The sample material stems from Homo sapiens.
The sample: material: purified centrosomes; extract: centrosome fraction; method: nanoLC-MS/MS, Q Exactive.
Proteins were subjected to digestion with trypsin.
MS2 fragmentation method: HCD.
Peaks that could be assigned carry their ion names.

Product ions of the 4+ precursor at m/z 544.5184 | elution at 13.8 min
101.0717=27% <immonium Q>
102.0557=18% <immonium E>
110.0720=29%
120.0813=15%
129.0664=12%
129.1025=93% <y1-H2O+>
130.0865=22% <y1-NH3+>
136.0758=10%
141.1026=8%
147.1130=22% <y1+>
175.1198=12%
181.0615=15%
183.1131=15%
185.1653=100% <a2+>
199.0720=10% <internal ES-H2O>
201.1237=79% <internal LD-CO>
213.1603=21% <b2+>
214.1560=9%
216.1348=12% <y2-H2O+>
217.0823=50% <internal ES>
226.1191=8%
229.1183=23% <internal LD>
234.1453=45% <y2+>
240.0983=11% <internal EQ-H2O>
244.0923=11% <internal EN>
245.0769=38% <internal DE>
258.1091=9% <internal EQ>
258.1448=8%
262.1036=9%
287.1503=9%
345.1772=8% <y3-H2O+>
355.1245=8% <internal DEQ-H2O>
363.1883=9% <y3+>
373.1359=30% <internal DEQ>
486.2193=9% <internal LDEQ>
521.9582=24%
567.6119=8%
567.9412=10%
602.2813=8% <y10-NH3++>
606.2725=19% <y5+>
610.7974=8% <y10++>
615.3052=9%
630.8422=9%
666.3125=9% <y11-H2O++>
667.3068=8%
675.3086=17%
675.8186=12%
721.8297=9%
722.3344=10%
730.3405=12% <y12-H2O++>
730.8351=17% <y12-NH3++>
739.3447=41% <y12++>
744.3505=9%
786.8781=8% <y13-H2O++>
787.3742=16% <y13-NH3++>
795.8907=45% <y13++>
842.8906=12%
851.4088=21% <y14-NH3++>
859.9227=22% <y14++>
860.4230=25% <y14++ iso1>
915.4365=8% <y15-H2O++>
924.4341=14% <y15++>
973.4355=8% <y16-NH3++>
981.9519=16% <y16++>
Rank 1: VLDEQIQERENSKNEESK
Match probability: 99%
Not ruled out: none
Molecular formula: C88H147N27O37; Calculated monoisotopic mass: 2174.0451 Da; Matched intensity: 76%; Protein match: Centrosomal protein of 57 kDa (CEP57, Q86XR8); Neutral mass: 2174.044 Da; Residues whose order the peaks leave open: V1-L2, Q7-E8, R9-K13, N14-E15